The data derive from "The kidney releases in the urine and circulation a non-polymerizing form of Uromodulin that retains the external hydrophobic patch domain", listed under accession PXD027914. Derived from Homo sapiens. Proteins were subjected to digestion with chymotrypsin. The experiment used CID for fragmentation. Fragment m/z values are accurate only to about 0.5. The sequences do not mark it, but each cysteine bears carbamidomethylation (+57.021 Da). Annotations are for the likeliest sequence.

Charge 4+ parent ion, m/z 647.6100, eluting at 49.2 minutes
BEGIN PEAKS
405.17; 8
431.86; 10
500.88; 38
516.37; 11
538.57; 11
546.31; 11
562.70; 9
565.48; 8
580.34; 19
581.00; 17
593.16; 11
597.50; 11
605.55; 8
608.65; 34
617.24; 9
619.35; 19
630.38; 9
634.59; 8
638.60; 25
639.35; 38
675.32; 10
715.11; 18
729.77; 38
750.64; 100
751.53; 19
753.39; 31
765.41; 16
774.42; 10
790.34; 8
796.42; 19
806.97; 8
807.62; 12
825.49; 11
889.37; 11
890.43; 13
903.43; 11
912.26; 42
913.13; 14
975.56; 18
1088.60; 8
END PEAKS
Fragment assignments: 546.31 (y4), 675.32 (y5), 774.42 (y6), 903.43 (y7), 516.37 (y8^2), 580.34 (y9^2), 750.64 (y12^2), 500.88 (y12^3), 806.97 (y13^2), 538.57 (y13^3), 912.26 (y15^2), 608.65 (y15^3), 729.77 (y18^3), 753.39 (y19^3), 796.42 (y20^3), 825.49 (y21^3), 765.41 (b7), 431.86 (b8^2), 975.56 (b9), 1088.60 (b10), 715.11 (b13^2), 562.70 (b15^3), 605.55 (b16^3), 790.34 (y20-H2O^3)
Sequences that fit:
* NSEAHLLPILPKDKKEVEIREE	confident
PTMs: none | Calculated mass: 2586.4017 Da | Precursor mass error: +3.5 ppm | Bond coverage: 14 of 21 | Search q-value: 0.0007 | Protein match: Mannosyl-oligosaccharide 1,2-alpha-mannosidase IA (MAN1A1, P33908) | Protein positions: 632-653 | Measured neutral mass: 2586.411 Da | Residues whose order the peaks leave open: H5-L7, P11-D13, I19-E22